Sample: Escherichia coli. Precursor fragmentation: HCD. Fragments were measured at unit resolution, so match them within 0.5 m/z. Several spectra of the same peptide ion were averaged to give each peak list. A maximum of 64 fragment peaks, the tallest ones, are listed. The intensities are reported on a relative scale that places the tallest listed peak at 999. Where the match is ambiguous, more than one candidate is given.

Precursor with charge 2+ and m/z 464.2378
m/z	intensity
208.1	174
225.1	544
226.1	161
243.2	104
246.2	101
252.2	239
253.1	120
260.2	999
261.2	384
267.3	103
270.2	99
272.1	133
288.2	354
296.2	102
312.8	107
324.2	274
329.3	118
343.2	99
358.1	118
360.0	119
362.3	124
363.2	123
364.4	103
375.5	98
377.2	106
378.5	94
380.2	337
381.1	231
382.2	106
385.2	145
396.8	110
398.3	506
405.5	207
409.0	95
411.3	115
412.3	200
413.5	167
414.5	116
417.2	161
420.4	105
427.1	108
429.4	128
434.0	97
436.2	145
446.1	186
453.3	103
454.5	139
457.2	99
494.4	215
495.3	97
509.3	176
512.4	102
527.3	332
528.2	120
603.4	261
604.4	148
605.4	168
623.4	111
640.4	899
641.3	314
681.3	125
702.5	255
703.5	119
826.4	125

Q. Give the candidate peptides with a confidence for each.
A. TWLEHNK - 0.99

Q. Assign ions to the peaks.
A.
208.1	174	?
225.1	544	?
226.1	161	?
243.2	104	y2-18
246.2	101	?
252.2	239	?
253.1	120	?
260.2	999	a2
261.2	384	y2
267.3	103	?
270.2	99	b2-18
272.1	133	?
288.2	354	b2
296.2	102	?
312.8	107	?
324.2	274	?
329.3	118	?
343.2	99	?
358.1	118	?
360.0	119	?
362.3	124	?
363.2	123	?
364.4	103	?
375.5	98	?
377.2	106	?
378.5	94	?
380.2	337	y3-18
381.1	231	?
382.2	106	?
385.2	145	?
396.8	110	?
398.3	506	y3
405.5	207	?
409.0	95	?
411.3	115	?
412.3	200	?
413.5	167	?
414.5	116	?
417.2	161	?
420.4	105	?
427.1	108	?
429.4	128	?
434.0	97	?
436.2	145	?
446.1	186	?
453.3	103	?
454.5	139	?
457.2	99	?
494.4	215	?
495.3	97	?
509.3	176	y4-18
512.4	102	?
527.3	332	y4
528.2	120	y4 isotope
603.4	261	?
604.4	148	?
605.4	168	?
623.4	111	?
640.4	899	y5
641.3	314	y5 isotope
681.3	125	?
702.5	255	?
703.5	119	?
826.4	125	y6

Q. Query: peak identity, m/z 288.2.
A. m/z 288.2 is due to b2, that is, the first 2 residues (TW), charge 1+.